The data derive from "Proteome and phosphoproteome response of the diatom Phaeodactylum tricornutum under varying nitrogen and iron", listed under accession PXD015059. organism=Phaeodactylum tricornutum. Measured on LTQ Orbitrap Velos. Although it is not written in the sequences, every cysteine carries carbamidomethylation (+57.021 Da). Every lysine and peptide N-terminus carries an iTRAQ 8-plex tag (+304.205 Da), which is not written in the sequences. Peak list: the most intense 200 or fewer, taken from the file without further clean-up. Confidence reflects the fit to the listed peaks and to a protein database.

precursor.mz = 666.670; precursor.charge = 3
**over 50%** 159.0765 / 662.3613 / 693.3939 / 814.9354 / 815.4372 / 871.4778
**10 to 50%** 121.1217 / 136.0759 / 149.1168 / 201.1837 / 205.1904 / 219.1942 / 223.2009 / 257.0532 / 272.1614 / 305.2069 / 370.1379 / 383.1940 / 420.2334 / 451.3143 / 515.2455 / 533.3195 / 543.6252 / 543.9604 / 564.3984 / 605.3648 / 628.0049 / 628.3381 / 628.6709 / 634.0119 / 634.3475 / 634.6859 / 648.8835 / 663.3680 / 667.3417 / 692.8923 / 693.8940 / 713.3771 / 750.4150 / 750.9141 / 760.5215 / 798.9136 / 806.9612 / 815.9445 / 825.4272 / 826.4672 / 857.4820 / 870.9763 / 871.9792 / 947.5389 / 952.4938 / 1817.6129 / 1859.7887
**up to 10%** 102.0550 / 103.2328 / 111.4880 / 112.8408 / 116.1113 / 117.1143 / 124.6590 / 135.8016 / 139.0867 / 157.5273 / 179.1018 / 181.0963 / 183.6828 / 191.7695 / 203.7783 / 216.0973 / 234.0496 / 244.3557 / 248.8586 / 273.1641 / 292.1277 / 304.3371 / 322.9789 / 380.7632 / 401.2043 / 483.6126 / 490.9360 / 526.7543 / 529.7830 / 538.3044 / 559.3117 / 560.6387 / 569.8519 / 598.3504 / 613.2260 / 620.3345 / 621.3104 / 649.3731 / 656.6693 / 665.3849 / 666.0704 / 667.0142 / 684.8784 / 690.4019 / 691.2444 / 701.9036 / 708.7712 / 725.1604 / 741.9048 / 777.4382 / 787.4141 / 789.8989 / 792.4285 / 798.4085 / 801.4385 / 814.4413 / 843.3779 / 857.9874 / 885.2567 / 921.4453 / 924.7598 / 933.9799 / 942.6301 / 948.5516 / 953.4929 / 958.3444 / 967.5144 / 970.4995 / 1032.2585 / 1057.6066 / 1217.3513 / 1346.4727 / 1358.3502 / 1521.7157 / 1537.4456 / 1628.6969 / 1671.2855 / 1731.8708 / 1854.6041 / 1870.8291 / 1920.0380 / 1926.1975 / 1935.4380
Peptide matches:
1) DIEYQKNEIS(ph)A, 99%
Molecular formula: C70[13C]14H137N20[15N]2O31P
Monoisotopic mass: 1996.9968 Da
Intensity explained: 54%
Backbone bonds with an ion: 8 of 10
Fragment assignments: {"102.0550": "imm E", "116.1113": "reporter", "117.1143": "reporter", "121.1217": "reporter", "136.0759": "imm Y", "159.0765": "y2-H3PO4", "257.0532": "y2", "272.1614": "y3-H3PO4", "273.1641": "y3-H3PO4+i", "292.1277": "YQ internal", "305.2069": "intact tag", "370.1379": "y3", "401.2043": "y4-H3PO4", "420.2334": "b1", "515.2455": "y5-H3PO4", "533.3195": "b2", "538.3044": "y7-H3PO4(2+)", "613.2260": "y5", "634.0119": "parent-H3PO4(3+)", "634.3475": "parent-H3PO4(3+)+i", "634.6859": "parent-H3PO4(3+)+2i", "662.3613": "b3", "663.3680": "b3+i", "684.8784": "b6-NH3(2+)", "693.3939": "b6(2+)", "693.8940": "b6(2+)+i", "741.9048": "b7-NH3(2+)", "750.4150": "b7(2+)", "750.9141": "b7(2+)+i", "814.9354": "b8(2+)", "815.4372": "b8(2+)+i", "815.9445": "b8(2+)+2i", "825.4272": "b4", "871.4778": "b9(2+)", "871.9792": "b9(2+)+i", "947.5389": "y6-H3PO4", "948.5516": "y6-H3PO4+i"}